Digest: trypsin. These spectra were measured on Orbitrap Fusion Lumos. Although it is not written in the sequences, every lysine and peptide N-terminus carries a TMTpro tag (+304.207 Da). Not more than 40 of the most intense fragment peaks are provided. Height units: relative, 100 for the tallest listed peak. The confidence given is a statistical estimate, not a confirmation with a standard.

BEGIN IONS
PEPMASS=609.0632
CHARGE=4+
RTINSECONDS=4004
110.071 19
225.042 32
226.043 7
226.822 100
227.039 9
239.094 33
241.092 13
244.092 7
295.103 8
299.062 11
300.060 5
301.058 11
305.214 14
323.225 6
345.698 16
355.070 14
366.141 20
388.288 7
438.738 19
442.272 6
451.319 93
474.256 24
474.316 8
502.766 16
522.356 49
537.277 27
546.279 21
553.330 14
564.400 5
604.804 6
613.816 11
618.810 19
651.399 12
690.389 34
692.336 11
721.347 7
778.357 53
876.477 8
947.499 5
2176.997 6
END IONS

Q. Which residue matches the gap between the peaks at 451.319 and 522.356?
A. Gap: 71.037 | Match: alanine (A) | Residue mass: 71.037

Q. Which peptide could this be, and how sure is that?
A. TFHWAGSYEGDLNEAK (99%)

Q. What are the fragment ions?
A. 451.319 is y1, 778.357 is b11²⁺, 522.356 is y2, 690.389 is b3, 537.277 is b7-H2O²⁺, 474.256 is b5²⁺, 546.279 is b7²⁺, 618.810 is b8-H2O²⁺, 438.738 is b4²⁺, 110.071 is immonium H, 345.698 is b3²⁺, 502.766 is b6²⁺, 553.330 is b2, 305.214 is tag ion, 651.399 is y3, 692.336 is b9²⁺, 244.092 is int NE, 604.804 is precursor-NH3⁴⁺, 947.499 is b5

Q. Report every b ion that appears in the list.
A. b2, b3, b4, b5, b6, b7, b9 and b11.